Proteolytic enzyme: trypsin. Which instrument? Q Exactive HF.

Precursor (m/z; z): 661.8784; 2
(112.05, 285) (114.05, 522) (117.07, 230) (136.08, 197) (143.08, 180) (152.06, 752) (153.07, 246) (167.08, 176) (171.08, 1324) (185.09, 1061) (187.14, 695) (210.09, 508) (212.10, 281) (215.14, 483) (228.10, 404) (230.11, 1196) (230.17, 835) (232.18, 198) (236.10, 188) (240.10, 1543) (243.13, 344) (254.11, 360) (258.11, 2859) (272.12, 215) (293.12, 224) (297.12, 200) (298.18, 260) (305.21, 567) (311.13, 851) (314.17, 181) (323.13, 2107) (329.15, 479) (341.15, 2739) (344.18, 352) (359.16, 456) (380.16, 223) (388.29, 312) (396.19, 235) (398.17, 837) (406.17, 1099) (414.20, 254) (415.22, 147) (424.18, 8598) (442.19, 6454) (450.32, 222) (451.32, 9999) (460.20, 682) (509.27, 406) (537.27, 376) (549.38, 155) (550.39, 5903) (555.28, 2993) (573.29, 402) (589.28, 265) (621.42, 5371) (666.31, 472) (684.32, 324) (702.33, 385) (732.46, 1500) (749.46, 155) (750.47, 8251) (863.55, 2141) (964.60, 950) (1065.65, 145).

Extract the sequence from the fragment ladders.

Converting the precursor at m/z 661.8784 (2+) to neutral mass gives 1321.742 Da.

y series (read from the C-terminus; start 19.018, water plus a proton):
y1 451.32: +432.30 = K(+304.21)
y2 550.39: +99.07 = V
y3 621.42: +71.03 = A
y4 750.47: +129.05 = E
y5 863.55: +113.08 = L/I
y6 964.60: +101.05 = T
y7 1065.65: +101.05 = T
Between the last y ion and the whole peptide (MH+): 257.10 = maybe A + W, or C(+57.02) + P, or E + Q; order not shown

b series read N-terminus first; origin at a proton (1.007):
b1 114.05: +113.04 = A with the terminal +42.01
b2 171.08: +57.03 = G
b3 258.11: +87.03 = S
b4 359.16: +101.05 = T
b5 460.20: +101.04 = T
b6 573.29: +113.09 = L/I
b7 702.33: +129.04 = E
Beyond the last b ion, up to the whole peptide (MH+, less water): 602.41 = a gap, not read here

Match: [Acetyl]-AGSTTIEAVK[TMTpro], calculated mass 1321.741 Da. The ladders do not distinguish L from I.

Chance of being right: 0.99
Ion assignments: 451.32: y1 | 750.47: y4 | 442.19: b5-H2O | 550.39: y2 | 621.42: y3 | 555.28: b6-H2O | 258.11: b3 | 341.15: b4-H2O | 863.55: y5 | 240.10: b3-H2O | 732.46: y4-H2O | 171.08: b2 | 230.11: a3 | 964.60: y6 | 187.14: TI-CO internal | 460.20: b5 | 305.21: cleaved tag | 114.05: b1 | 215.14: TI internal | 359.16: b4 | 573.29: b6 | 702.33: b7 | 344.18: TIE internal | 243.13: IE internal | 684.32: b7-H2O | 153.07: b2-H2O | 314.17: IEA internal | 143.08: a2 | 415.22: TIEA internal | 1065.65: y7